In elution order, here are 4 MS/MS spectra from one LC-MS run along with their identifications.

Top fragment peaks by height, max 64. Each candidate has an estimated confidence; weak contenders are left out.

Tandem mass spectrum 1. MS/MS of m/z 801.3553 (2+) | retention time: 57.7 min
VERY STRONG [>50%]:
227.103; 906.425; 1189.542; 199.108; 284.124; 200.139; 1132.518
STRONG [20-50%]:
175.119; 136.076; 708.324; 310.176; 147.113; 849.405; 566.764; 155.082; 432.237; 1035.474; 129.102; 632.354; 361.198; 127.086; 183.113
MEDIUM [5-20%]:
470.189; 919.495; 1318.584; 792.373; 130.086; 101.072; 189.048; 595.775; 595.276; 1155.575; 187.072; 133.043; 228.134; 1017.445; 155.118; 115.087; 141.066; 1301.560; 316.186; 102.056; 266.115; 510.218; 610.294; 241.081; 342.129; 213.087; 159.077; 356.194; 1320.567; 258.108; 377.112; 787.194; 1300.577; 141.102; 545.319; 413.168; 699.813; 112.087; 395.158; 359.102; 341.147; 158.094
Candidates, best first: {"ADPEGPEGGC(cam)SLAWR": "99%"}
Calculated mass: 1600.6940 Da | Mass error: +1.3 ppm | Protein match: Long-chain fatty acid transport protein 3 (SLC27A3, Q5K4L6) | Order not fixed by the main ion series: A1-D2, G9-C10
Fragment ions: internal PE 227.103; y8 906.425; y11 1189.542; internal PE-CO 199.108; b3 284.124; y10 1132.518; y1 175.119; y13^2 708.324; y7 849.405; y10^2 566.764; internal GP 155.082; y3 432.237; y9 1035.474; y5 632.354; y2 361.198; internal GP-CO 127.086; b5 470.189; y12 1318.584; y11^2 13C 595.775; y11^2 595.276; b2 187.072; imm. C(cam) 133.043; y12-NH3 1301.560; imm. E 102.056; b3-H2O 266.115; internal PEGPE 510.218; internal DPE 342.129; internal DP 213.087; a2 159.077; y12-H2O 1300.577; y4 545.319; b4 413.168; y13-NH3^2 699.813; imm. R-NH3 112.087; b4-H2O 395.158; internal GPEG 341.147; y1-NH3 158.094

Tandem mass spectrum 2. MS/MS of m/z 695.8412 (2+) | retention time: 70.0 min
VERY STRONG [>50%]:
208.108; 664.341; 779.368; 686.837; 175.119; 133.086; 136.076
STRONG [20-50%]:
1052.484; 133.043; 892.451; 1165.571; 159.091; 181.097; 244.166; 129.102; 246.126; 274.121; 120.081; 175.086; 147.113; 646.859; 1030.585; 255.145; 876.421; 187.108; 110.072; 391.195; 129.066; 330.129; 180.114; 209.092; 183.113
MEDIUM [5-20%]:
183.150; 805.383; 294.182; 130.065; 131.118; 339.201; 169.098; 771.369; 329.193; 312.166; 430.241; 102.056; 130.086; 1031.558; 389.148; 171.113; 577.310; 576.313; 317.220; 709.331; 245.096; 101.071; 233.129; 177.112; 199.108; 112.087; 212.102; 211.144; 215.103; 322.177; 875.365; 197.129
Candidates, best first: {"QPIC(cam)LDSFTGPR": "99%"}
Calculated mass: 1389.6711 Da | Mass error: -2.3 ppm | Protein match: Beta/gamma crystallin domain-containing protein 1 (CRYBG1, Q9Y4K1) | Order not fixed by the main ion series: Q1-P2, G10-P11
Fragment ions: b2-H2O 208.108; y6 664.341; y7 779.368; prec-H2O^2 686.837; y1 175.119; y9 1052.484; imm. C(cam) 133.043; y8 892.451; y10 1165.571; internal IC(cam)-CO 246.126; internal IC(cam) 274.121; imm. F 120.081; y2-NH3 255.145; b2-NH3 209.092; internal PI-CO 183.150; b3 339.201; y3 329.193; y3-NH3 312.166; y4 430.241; internal C(cam)LD 389.148; y5 577.310; b6-H2O 709.331; a1 101.071; imm. R-NH3 112.087; internal PI 211.144; b3-NH3 322.177

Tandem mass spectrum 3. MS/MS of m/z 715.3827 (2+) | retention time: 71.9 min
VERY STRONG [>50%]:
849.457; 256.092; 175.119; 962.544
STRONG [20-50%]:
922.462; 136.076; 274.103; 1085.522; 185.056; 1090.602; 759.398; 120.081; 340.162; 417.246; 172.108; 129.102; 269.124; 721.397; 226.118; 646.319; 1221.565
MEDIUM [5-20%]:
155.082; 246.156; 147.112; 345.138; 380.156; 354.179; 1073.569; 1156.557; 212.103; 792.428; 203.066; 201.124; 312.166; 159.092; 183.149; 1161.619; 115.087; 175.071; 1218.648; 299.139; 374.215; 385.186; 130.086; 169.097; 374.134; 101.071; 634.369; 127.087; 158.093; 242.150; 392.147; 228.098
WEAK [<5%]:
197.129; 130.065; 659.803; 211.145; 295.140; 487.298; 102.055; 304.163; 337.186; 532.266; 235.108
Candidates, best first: {"GGPGAQLGASFLQAR": "99%"}
Calculated mass: 1428.7474 Da | Mass error: +2.4 ppm | Protein match: Ceroid-lipofuscinosis neuronal protein 6 (CLN6, Q9NWW5) | Order not fixed by the main ion series: G1-P3
Fragment ions: y8 849.457; y1 175.119; y9 962.544; y10 1090.602; imm. F 120.081; b5 340.162; b4 269.124; y6 721.397; internal PGA 226.118; y2 246.156; internal PGAQ 354.179; y10-NH3 1073.569; b3 212.103; y7 792.428; a5 312.166; y12 1218.648; y3 374.215; imm. Q 101.071; y5 634.369; y1-NH3 158.093; internal LGA 242.150; y4 487.298

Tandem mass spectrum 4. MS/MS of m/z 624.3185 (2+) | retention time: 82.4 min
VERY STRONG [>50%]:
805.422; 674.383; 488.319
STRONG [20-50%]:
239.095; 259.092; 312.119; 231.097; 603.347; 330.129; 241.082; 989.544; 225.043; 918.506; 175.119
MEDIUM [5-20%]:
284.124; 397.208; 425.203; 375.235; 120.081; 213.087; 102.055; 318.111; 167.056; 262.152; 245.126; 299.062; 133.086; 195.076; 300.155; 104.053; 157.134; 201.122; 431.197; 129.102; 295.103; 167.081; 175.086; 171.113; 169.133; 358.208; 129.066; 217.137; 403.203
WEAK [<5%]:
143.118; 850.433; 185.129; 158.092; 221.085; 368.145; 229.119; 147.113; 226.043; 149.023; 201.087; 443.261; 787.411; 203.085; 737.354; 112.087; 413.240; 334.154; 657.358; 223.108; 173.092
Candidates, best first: {"EEALMADILSR": "99%"}
Calculated mass: 1246.6227 Da | Mass error: -0.2 ppm | Protein match: Methyl-CpG-binding domain protein 2 (MBD2, Q9UBB5) | Order not fixed by the main ion series: none
Fragment ions: y7 805.422; y6 674.383; y4 488.319; b2 259.092; b3-H2O 312.119; a2 231.097; y5 603.347; b3 330.129; b2-H2O 241.082; y9 989.544; y8 918.506; y1 175.119; b4-H2O 425.203; y3 375.235; a1 102.055; internal MAD 318.111; y2 262.152; y2-NH3 245.126; internal ADI 300.155; imm. M 104.053; internal AL-CO 157.134; internal LS 201.122; internal LMAD 431.197; y3-NH3 358.208; internal AL 185.129; y1-NH3 158.092; internal DI 229.119; internal EA 201.087; y7-H2O 787.411; internal MA 203.085; imm. R-NH3 112.087; internal ADIL 413.240; y6-NH3 657.358; internal EA-CO 173.092

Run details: Taxon: Homo sapiens. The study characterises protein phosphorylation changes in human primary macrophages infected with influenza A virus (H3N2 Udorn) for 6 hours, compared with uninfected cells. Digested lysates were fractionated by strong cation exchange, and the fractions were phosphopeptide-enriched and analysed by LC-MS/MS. Experimental condition: material: primary macrophages; treatment: influenza A virus infection (H3N2 Udorn); time: 6 h; extract: phosphopeptide enrichment (iron affinity); method: Q Exactive positive DDA top10 HCD, 110 min gradient. Peptides were fragmented with HCD.